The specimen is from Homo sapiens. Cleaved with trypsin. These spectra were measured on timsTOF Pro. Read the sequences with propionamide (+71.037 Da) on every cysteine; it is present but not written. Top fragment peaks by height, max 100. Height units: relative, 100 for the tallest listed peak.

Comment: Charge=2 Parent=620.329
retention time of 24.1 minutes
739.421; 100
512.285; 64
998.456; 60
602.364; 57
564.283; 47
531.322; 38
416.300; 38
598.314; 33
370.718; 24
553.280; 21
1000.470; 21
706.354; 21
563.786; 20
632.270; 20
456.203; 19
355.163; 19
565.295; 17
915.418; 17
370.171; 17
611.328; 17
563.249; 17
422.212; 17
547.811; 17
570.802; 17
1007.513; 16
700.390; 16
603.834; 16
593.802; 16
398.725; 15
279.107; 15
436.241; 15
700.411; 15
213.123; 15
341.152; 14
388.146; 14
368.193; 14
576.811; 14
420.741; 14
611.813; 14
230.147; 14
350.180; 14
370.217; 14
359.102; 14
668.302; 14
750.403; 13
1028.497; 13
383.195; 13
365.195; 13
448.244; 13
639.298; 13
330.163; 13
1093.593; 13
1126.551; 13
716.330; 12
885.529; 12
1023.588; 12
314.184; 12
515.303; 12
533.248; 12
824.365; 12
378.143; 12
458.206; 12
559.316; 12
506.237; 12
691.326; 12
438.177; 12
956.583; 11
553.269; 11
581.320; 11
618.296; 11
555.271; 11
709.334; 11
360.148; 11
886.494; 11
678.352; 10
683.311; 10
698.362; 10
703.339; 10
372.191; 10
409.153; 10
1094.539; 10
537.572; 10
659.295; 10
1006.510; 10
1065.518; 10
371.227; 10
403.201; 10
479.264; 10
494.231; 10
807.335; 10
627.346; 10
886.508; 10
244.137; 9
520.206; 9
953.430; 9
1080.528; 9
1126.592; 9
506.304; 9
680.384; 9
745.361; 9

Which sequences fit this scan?
SEGNIHADKIR [0.99]

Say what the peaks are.
355.163 → b7 2+
365.195 → int NIH
370.217 → y6 2+
388.146 → b4
416.300 → y3
422.212 → int GNIH
512.285 → y9 2+
531.322 → y4
576.811 → y10 2+
602.364 → y5
611.328 → precursor-H2O 2+
611.813 → precursor-NH3 2+
691.326 → b7-H2O
709.334 → b7
739.421 → y6
807.335 → b8-NH3
824.365 → b8
1023.588 → y9
1065.518 → b10

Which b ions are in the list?
b4, b7, b8 and b10.

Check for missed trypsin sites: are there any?
Yes: after K9 (1 in all).

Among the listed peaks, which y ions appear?
y3, y4, y5, y6, y9 and y10.

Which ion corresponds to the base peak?
The ion at m/z 739.421 is y6, corresponding to the last 6 residues (HADKIR), charge 1+.